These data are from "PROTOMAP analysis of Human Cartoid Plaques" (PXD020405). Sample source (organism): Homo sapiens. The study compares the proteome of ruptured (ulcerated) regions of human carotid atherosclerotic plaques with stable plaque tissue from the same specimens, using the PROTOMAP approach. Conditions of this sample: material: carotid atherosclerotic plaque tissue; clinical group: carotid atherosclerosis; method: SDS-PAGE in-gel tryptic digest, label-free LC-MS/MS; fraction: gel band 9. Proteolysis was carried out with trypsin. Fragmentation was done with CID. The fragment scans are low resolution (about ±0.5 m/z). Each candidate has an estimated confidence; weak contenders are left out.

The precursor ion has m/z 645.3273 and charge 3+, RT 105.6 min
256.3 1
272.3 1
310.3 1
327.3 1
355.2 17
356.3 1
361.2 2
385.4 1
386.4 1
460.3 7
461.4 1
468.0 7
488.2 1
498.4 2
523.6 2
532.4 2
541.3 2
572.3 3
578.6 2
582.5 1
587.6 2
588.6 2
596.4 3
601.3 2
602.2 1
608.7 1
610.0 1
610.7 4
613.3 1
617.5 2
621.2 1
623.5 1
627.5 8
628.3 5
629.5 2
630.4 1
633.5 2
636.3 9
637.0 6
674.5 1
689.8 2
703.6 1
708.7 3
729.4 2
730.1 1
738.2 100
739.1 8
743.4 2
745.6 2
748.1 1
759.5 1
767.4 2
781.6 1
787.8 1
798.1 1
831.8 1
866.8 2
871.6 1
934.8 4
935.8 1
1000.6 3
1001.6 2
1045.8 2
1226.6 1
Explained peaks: 498.4 (y4), 708.7 (y6), 934.8 (y8), 468.0 (y8++), 738.2 (y13++), 460.3 (b4), 743.4 (b7), 1000.6 (b9), 461.4 (b4 isotope), 935.8 (y8 isotope), 1001.6 (b9 isotope)
Top candidate: GEC[+71.0371]VPGEQEPEPILIPR [70%] or something unlisted [30%]